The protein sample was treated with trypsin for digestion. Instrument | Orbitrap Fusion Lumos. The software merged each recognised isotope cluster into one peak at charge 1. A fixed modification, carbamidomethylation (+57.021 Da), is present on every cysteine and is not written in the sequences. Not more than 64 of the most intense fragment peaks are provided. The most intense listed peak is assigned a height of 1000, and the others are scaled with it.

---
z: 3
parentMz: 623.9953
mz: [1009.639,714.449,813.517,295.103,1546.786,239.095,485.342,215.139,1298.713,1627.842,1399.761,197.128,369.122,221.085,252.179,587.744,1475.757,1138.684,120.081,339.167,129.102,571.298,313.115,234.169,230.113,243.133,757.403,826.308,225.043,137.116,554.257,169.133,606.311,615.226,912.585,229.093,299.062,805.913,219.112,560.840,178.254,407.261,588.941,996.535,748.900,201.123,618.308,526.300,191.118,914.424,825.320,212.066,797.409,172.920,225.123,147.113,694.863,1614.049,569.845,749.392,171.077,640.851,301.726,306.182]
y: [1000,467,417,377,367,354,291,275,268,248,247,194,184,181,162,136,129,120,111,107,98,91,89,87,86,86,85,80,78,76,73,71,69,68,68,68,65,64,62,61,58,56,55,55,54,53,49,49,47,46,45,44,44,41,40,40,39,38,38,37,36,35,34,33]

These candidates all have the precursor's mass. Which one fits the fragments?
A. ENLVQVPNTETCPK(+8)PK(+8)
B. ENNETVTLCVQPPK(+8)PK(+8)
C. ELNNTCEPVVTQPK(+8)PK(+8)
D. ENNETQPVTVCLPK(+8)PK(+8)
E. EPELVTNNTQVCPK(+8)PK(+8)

C: ELNNTCEPVVTQPK(+8)PK(+8). Tally of matched b and y ions: 3 for A, 2 for B, 14 for C, 2 for D and 2 for E.

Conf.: near certain
Explained peaks: 252.179 y2, 485.342 y4, 714.449 y6, 813.517 y7, 407.261 y7²⁺, 912.585 y8, 1009.639 y9, 1138.684 y10, 569.845 y10²⁺, 1298.713 y11, 1399.761 y12, 757.403 y13²⁺, 1627.842 y14, 243.133 b2, 137.116 y1-H2O, 234.169 y2-H2O, 560.840 y10-H2O²⁺, 640.851 y11-H2O²⁺, 805.913 y14-NH3²⁺, 225.123 b2-H2O, 339.167 b3-H2O, 554.257 b5-H2O, 215.139 a2, 169.133 int. PV-CO, 197.128 int. PV, 201.123 int. VT, 229.093 int. NN, 230.113 int. TQ